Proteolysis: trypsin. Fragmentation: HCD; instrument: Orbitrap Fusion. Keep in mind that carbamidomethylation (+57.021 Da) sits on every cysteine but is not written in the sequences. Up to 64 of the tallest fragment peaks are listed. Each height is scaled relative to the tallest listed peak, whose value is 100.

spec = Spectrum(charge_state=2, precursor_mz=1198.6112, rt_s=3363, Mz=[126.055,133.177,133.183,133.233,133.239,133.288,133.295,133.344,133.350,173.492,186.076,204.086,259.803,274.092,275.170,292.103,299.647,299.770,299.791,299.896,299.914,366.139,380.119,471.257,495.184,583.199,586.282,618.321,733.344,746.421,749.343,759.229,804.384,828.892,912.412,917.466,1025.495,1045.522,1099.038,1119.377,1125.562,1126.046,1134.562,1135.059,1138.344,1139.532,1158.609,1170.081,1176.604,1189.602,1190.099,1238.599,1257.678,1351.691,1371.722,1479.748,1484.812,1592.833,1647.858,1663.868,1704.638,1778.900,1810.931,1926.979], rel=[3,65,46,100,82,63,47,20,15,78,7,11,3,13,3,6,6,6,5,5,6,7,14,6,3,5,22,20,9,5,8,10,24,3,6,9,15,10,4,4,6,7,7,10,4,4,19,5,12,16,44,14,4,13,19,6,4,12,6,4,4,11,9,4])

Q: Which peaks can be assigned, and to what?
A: prec-NH3²⁺ (1190.10), y7 (804.38), b6 (586.28), y5 (618.32), y10 (1158.61), y12 (1371.72), prec-H2O²⁺ (1189.60), b9 (1025.50), b11 (1238.60), b12 (1351.69), b14 (1592.83), b16 (1778.90), y9 (1045.52), y20²⁺ M+1 (1135.06), y6 (733.34), y8 (917.47), y15 (1810.93), b7 (749.34), y20-NH3²⁺ (1126.05), y20²⁺ (1134.56), b13 (1479.75), b20²⁺ (1125.56), y14 (1647.86), b8 (912.41), b5 (471.26), y13 (1484.81), b10 (1139.53), y11 (1257.68), y19²⁺ (1099.04), b15 (1663.87), y2 (275.17)

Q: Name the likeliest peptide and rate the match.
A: KAAAEDYYLNVIQIADNTQQK (prob. 99%)

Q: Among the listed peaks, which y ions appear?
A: y2, y5, y6, y7, y8, y9, y10, y11, y12, y13, y14, y15, y19 and y20.

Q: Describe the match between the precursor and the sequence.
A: The computed m/z is 1198.6083; the error is therefore +2.5 ppm.